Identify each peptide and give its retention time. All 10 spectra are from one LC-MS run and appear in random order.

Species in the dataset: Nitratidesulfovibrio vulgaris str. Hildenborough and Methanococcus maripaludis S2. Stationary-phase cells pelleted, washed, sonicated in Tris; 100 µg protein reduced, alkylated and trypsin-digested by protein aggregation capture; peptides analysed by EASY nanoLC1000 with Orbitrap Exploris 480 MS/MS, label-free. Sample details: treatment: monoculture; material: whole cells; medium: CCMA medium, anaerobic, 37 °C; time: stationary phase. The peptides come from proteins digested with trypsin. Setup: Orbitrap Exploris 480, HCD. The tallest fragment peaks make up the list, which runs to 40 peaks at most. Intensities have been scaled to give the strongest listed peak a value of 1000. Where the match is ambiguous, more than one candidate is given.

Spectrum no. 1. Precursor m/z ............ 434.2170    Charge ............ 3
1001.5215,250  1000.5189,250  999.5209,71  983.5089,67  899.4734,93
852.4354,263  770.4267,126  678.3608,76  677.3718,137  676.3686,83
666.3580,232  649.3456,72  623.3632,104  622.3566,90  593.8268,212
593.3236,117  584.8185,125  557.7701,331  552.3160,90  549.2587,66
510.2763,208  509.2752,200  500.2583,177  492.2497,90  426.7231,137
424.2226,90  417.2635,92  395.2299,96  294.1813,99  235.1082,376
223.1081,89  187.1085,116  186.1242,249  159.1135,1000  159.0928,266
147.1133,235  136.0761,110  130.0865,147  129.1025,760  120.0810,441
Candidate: SVDFWNKNYK
Est. probability: 0.99
Peak annotations:
immonium F	120.0810
y1-H2O	129.1025
y1-NH3	130.0865
immonium Y	136.0761
y1	147.1133
immonium W	159.0928
a2	159.1135
b2	187.1085
y3	424.2226
y6^2	426.7231
y7^2	500.2583
y8-NH3^2	549.2587
y4	552.3160
y8^2	557.7701
y5	666.3580
y6	852.4354
Likely also present: IGKTEFINTFK (3+, m/z 433.24): y2 294.1813, y3 395.2299, y4 509.2752, y5 622.3566, b6 676.3686, y8 999.5209
Retention time: 23.2 min

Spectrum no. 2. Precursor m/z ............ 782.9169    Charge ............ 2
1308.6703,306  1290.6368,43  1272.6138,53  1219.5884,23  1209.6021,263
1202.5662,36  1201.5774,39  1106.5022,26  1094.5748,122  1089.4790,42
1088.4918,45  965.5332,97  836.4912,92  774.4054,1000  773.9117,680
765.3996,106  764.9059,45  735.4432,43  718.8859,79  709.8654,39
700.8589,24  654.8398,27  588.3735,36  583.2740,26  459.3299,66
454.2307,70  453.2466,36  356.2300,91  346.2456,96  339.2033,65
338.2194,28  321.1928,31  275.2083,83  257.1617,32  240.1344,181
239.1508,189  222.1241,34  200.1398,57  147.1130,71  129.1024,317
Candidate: QKVDEETFEIAKK
Est. probability: 0.99
Peak annotations:
y1-H2O	129.1024
y1	147.1130
int. AK	200.1398
b2-H2O	239.1508
b2-NH3	240.1344
b2	257.1617
y2	275.2083
b3-H2O	338.2194
b3-NH3	339.2033
y3	346.2456
b3	356.2300
b4-H2O	453.2466
b4-NH3	454.2307
y4	459.3299
b5-NH3	583.2740
y5	588.3735
y11^2	654.8398
b12-H2O^2	700.8589
b12^2	709.8654
y12^2	718.8859
y6	735.4432
prec-H2O^2	773.9117
prec-NH3^2	774.4054
y7	836.4912
y8	965.5332
b9-H2O	1088.4918
b9-NH3	1089.4790
y9	1094.5748
b9	1106.5022
b10-H2O	1201.5774
b10-NH3	1202.5662
y10	1209.6021
b10	1219.5884
b11-H2O	1272.6138
y11	1308.6703
Retention time: 15.4 min

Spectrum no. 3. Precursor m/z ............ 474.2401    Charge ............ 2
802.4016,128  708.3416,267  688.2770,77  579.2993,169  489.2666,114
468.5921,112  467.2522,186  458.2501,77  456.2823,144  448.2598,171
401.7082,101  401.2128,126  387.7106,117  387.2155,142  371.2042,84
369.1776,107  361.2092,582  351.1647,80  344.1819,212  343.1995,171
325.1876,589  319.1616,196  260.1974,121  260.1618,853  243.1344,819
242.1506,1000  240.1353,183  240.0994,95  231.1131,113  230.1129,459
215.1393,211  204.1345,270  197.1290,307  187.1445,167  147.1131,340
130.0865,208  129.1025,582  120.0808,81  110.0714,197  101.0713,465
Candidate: [-17.0265]-QKEMGMIK
Est. probability: 0.99
Peak annotations:
immonium Q	101.0713
y1-H2O	129.1025
y1-NH3	130.0865
y1	147.1131
b2	240.1353
y2	260.1974
b3-H2O	351.1647
b3	369.1776
y4	448.2598
y5	579.2993
b6	688.2770
y6	708.3416
Retention time: 17.1 min

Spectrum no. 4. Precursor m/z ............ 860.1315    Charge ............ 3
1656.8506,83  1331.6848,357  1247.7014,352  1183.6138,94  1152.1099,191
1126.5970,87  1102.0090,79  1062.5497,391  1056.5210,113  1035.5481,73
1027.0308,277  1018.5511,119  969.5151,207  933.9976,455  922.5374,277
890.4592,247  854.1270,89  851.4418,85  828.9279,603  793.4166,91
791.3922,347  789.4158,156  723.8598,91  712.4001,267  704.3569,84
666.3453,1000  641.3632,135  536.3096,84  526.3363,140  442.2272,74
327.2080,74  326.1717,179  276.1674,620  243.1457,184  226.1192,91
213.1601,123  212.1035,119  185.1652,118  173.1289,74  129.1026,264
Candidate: VLNKADAPLPLDPSEKVSAEIDTR
Est. probability: 0.99
Peak annotations:
a2	185.1652
b2	213.1601
int. NK	243.1457
y2	276.1674
int. PLD	326.1717
int. PSEK	442.2272
b5	526.3363
int. PLPLD	536.3096
b6	641.3632
y12^2	666.3453
y6	704.3569
b7	712.4001
y13^2	723.8598
y22^3	789.4158
y7	791.3922
y15^2	828.9279
prec-H2O^3	854.1270
y8	890.4592
b9	922.5374
y17^2	933.9976
y18^2	969.5151
y9	1018.5511
y19^2	1027.0308
y20^2	1062.5497
y21^2	1126.5970
b22^2	1152.1099
y22^2	1183.6138
b12	1247.7014
y12	1331.6848
y15	1656.8506
Retention time: 26.5 min

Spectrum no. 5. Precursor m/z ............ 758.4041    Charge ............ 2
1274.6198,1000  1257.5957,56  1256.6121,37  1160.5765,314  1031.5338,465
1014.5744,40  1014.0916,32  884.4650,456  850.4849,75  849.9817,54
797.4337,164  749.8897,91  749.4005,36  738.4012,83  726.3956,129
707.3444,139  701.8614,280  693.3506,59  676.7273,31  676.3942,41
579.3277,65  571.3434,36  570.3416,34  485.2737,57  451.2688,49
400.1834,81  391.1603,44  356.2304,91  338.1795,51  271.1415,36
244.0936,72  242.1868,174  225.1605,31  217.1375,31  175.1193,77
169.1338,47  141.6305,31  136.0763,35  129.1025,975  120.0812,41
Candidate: LKNEFSAFQLYR
Est. probability: 0.99
Peak annotations:
immonium F	120.0812
immonium Y	136.0763
y1	175.1193
b2-NH3	225.1605
b2	242.1868
int. NE	244.0936
y2	338.1795
b3	356.2304
int. NEF	391.1603
y3	451.2688
b4	485.2737
y4	579.3277
y11-NH3^2	693.3506
y11^2	701.8614
y5	726.3956
prec-H2O^2	749.4005
prec-NH3^2	749.8897
y6	797.4337
y7	884.4650
y8	1031.5338
y9	1160.5765
y10-H2O	1256.6121
y10-NH3	1257.5957
y10	1274.6198
Retention time: 30.3 min

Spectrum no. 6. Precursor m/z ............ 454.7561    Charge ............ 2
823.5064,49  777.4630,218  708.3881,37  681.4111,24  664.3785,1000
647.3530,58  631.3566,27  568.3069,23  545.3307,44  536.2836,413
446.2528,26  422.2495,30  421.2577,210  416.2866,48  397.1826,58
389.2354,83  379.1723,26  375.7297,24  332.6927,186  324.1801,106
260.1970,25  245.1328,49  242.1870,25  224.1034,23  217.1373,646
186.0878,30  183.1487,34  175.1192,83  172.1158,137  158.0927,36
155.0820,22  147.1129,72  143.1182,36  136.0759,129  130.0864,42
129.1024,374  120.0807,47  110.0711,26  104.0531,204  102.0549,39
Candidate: MIKDFVR
Est. probability: 0.99
Peak annotations:
immonium M	104.0531
immonium F	120.0807
y1-NH3	158.0927
y1	175.1192
a2	217.1373
int. IK	242.1870
b2	245.1328
y5-NH3^2	324.1801
y5^2	332.6927
y6^2	389.2354
y3	421.2577
y4	536.2836
y5-NH3	647.3530
y5	664.3785
y6	777.4630
Retention time: 16.2 min

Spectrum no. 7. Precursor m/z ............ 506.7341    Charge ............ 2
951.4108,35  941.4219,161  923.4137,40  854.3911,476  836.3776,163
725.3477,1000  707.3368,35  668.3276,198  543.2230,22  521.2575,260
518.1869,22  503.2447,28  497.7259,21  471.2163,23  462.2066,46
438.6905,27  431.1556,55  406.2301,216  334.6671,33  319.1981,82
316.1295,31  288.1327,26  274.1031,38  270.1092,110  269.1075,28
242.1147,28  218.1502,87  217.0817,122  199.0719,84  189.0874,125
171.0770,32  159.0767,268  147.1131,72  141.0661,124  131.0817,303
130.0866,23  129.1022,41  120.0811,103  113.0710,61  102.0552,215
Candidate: ASEGFDSTAK
Est. probability: 0.99
Peak annotations:
immonium E	102.0552
immonium F	120.0811
y1-H2O	129.1022
y1-NH3	130.0866
a2	131.0817
b2-H2O	141.0661
y1	147.1131
b2	159.0767
int. ST-H2O	171.0770
int. ST	189.0874
int. SE-H2O	199.0719
int. SE	217.0817
y2	218.1502
b3-H2O	270.1092
int. SEG	274.1031
y3	319.1981
y6^2	334.6671
y4	406.2301
y9-H2O^2	462.2066
y9^2	471.2163
prec-H2O^2	497.7259
y5-H2O	503.2447
y5	521.2575
y6	668.3276
y7-H2O	707.3368
y7	725.3477
y8-H2O	836.3776
y8	854.3911
y9-H2O	923.4137
y9	941.4219
Retention time: 10.0 min

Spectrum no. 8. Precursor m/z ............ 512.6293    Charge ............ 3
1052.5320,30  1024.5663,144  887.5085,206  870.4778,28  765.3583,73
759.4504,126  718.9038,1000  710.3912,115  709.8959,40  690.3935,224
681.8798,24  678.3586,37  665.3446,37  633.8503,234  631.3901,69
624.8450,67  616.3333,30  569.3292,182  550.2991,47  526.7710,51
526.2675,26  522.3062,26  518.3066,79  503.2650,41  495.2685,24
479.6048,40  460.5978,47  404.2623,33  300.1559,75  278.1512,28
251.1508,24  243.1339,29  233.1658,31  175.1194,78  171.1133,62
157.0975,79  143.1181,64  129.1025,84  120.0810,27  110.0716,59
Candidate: VGLEIHQQLNTKR
Est. probability: 0.99
Peak annotations:
immonium H	110.0716
a2	129.1025
int. GL-CO	143.1181
b2	157.0975
int. GL	171.1133
y1	175.1194
int. LE	243.1339
int. IH	251.1508
int. GLE	300.1559
y3	404.2623
y11^3	460.5978
y12^3	479.6048
y4	518.3066
y9^2	569.3292
y10-H2O^2	624.8450
y5	631.3901
y10^2	633.8503
y11-NH3^2	681.8798
y11^2	690.3935
y12-H2O^2	709.8959
y12-NH3^2	710.3912
y12^2	718.9038
y6	759.4504
y7-NH3	870.4778
y7	887.5085
y8	1024.5663
Retention time: 14.5 min

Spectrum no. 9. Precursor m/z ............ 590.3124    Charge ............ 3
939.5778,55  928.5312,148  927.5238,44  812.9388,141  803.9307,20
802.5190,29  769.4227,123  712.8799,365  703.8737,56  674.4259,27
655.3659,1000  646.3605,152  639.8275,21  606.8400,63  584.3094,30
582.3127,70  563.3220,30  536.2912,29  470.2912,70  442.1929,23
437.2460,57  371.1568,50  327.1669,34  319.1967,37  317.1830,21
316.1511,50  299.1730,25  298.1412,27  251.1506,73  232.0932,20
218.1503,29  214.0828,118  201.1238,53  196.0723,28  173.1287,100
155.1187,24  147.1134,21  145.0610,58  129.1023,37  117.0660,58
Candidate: GSSLDPSADHKNKLTAK
Est. probability: 0.99
Peak annotations:
a2	117.0660
y1-H2O	129.1023
b2	145.0610
y1	147.1134
y2-NH3	201.1238
b3-H2O	214.0828
y2	218.1503
b3	232.0932
int. SLD-H2O	298.1412
int. SLD	316.1511
y3	319.1967
b4-H2O	327.1669
int. DPSA	371.1568
b5-H2O	442.1929
y8^2	470.2912
y10^2	563.3220
prec-H2O^3	584.3094
y11^2	606.8400
y12-H2O^2	646.3605
y12^2	655.3659
y6	674.4259
y13-H2O^2	703.8737
y13^2	712.8799
y14^2	769.4227
y7	802.5190
y15-H2O^2	803.9307
y15^2	812.9388
y8	939.5778
Retention time: 8.1 min

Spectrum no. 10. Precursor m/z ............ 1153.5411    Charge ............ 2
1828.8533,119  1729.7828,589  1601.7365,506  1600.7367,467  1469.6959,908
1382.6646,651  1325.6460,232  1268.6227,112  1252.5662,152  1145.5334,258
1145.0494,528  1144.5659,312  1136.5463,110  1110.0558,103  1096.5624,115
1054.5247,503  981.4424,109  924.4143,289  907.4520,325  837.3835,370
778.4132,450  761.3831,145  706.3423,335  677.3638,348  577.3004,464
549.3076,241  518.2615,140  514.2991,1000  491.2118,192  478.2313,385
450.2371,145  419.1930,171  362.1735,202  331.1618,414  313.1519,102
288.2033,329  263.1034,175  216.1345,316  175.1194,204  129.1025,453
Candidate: SKDFVEMSGGDVFETYPEIR
Est. probability: 0.99
Peak annotations:
y1	175.1194
b2	216.1345
int. DF	263.1034
y2	288.2033
b3-H2O	313.1519
b3	331.1618
int. DFV	362.1735
int. GDVF	419.1930
a4	450.2371
b4	478.2313
int. DFVE	491.2118
y4	514.2991
a5	549.3076
b5	577.3004
y5	677.3638
b6	706.3423
y6-NH3	761.3831
y6	778.4132
b7	837.3835
y7	907.4520
b8	924.4143
b9	981.4424
y8	1054.5247
b12	1252.5662
y10	1268.6227
y11	1325.6460
y12	1382.6646
y13	1469.6959
y14	1600.7367
y14 13C	1601.7365
y15	1729.7828
y16	1828.8533
Retention time: 33.4 min